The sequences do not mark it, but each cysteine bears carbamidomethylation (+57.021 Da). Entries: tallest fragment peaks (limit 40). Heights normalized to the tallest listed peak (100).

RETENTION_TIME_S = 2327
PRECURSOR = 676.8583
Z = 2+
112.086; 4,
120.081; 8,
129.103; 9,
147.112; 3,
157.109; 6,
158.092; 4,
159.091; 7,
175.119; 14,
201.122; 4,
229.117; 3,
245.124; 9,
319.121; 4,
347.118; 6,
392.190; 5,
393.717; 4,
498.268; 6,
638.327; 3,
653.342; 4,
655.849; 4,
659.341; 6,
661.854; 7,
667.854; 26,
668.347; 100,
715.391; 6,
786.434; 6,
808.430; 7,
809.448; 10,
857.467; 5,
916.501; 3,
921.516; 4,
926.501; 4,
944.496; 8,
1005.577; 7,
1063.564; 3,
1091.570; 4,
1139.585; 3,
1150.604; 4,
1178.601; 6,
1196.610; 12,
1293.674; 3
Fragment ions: 112.086 (immonium R-NH3), 120.081 (immonium F), 157.109 (y1-H2O), 158.092 (y1-NH3), 175.119 (y1), 245.124 (y2-NH3), 392.190 (y3-NH3), 393.717 (b8^2+), 638.327 (y6), 667.854 (precursor-H2O^2+), 668.347 (precursor-NH3^2+), 715.391 (b7), 786.434 (b8), 808.430 (y8), 857.467 (b9), 916.501 (a10), 921.516 (y9), 926.501 (b10-H2O), 944.496 (b10), 1091.570 (b11), 1139.585 (y11), 1150.604 (a12), 1178.601 (b12), 1196.610 (y12)
Rank 1: RGSMLGLAASFSR 0.99
Modified residues: none | Intensity explained: 74% | Cleavages seen: 10 of 12

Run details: The sample: run type: standard. The peptide ions were fragmented by HCD. Material: synthetic peptides.